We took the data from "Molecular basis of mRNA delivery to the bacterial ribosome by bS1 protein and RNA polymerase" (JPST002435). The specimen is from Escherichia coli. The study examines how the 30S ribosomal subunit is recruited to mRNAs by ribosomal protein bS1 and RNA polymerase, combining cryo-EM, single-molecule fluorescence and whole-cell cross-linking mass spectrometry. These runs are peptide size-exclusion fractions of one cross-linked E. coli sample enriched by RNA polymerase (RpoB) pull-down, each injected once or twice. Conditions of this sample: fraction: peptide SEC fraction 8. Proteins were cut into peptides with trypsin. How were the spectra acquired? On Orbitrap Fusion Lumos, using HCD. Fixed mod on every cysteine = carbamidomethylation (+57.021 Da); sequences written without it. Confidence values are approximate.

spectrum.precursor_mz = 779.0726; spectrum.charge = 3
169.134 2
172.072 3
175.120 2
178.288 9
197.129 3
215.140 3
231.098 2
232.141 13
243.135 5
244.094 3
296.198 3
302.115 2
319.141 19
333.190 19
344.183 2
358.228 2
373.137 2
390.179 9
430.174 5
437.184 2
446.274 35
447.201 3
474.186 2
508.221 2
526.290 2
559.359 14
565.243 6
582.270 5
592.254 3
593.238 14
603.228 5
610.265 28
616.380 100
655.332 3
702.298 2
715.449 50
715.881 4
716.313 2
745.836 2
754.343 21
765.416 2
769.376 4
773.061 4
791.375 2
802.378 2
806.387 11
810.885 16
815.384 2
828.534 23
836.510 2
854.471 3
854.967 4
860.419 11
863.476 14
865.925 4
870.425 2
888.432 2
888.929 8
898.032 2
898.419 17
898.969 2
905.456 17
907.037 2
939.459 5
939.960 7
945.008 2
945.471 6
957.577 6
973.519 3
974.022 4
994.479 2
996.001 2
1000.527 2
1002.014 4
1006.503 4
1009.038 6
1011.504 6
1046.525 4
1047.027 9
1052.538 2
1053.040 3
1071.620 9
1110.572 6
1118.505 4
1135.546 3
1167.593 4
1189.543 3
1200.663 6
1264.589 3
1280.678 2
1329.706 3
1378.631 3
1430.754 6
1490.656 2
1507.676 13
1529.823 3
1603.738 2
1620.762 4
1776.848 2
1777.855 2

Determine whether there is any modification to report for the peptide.
Modifications to report: none.

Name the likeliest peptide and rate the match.
NGFAGYPVVTEENELVGIITGR, high, 99%

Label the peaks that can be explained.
[(175.120, "y1"), (232.141, "y2"), (333.190, "y3"), (446.274, "y4"), (559.359, "y5"), (616.380, "y6"), (715.449, "y7"), (358.228, "y7 2+"), (828.534, "y8"), (957.577, "y9"), (1071.620, "y10"), (1200.663, "y11"), (1329.706, "y12"), (1430.754, "y13"), (715.881, "y13 2+"), (1529.823, "y14"), (765.416, "y14 2+"), (863.476, "y16 2+"), (945.008, "y17 2+"), (973.519, "y18 2+"), (1009.038, "y19 2+"), (172.072, "b2"), (319.141, "b3"), (390.179, "b4"), (447.201, "b5"), (610.265, "b6"), (806.387, "b8"), (905.456, "b9"), (1006.503, "b10"), (1135.546, "b11"), (1264.589, "b12"), (1378.631, "b13"), (1507.676, "b14"), (1620.762, "b15"), (1776.848, "b17"), (854.471, "y16-H2O 2+"), (854.967, "y16-NH3 2+"), (1000.527, "y19-NH3 2+"), (302.115, "b3-NH3"), (430.174, "b5-NH3"), (592.254, "b6-H2O"), (593.238, "b6-NH3"), (888.432, "b9-NH3"), (1490.656, "b14-NH3"), (1603.738, "b15-NH3"), (582.270, "a6"), (773.061, "precursor-H2O 3+"), (169.134, "internal PV-CO"), (197.129, "internal PV"), (215.140, "internal IT"), (231.098, "internal TE"), (243.135, "internal EL"), (244.094, "internal EN"), (296.198, "internal PVV"), (373.137, "internal EEN"), (474.186, "internal TEEN"), (526.290, "internal PVVTE"), (655.332, "internal PVVTEE"), (974.022, "y18 2+ M+1"), (1777.855, "b17 M+1")]